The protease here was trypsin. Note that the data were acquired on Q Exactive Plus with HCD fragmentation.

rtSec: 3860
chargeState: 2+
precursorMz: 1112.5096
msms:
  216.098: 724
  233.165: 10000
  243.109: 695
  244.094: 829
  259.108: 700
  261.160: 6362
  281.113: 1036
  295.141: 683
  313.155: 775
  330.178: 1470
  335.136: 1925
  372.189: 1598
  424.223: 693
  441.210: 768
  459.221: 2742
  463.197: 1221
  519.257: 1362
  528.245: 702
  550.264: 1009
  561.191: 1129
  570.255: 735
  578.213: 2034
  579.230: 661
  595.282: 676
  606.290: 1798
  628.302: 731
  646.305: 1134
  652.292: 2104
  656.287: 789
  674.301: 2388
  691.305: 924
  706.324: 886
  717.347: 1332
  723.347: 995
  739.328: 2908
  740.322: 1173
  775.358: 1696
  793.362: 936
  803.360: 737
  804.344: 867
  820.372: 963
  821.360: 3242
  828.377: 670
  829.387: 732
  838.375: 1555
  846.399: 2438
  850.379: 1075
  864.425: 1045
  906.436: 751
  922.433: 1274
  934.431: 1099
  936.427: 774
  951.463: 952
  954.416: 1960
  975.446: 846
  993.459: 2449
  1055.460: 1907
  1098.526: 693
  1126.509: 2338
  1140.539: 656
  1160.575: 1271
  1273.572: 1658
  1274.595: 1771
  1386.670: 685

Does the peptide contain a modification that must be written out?
Yes, this peptide has a diglycine remnant of ubiquitin on K15.

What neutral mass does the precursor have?
2223.005 Da, which is the difference m/z − 1.00728 multiplied by 2.

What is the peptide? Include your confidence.
FIYGNQDLFATSQSK(gg)EFD
ID confidence: confident, 99%

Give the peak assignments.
{"y2": 281.113, "y4": 652.292, "y5": 739.328, "y7": 954.416, "y8": 1055.460, "y9": 1126.509, "y10": 1273.572, "y11": 1386.670, "b2": 261.160, "b3": 424.223, "b5": 595.282, "b6": 723.347, "b7": 838.375, "b8": 951.463, "b9": 1098.526, "b6-NH3": 706.324, "b7-H2O": 820.372, "b8-NH3": 934.431, "a2": 233.165, "internal SQ": 216.098, "internal NQ": 243.109, "internal QD": 244.094, "internal SK(gg)": 330.178, "internal YGN": 335.136, "internal K(gg)E": 372.189, "internal SK(gg)E-H2O": 441.210, "internal SK(gg)E": 459.221, "internal YGNQ": 463.197, "internal K(gg)EF": 519.257, "internal SK(gg)EF": 606.290}

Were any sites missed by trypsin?
It has none.

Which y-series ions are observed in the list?
y2, y4, y5, y7, y8, y9, y10 and y11.

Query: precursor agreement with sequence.
Theoretical m/z 1112.5133; mass error -3.3 ppm.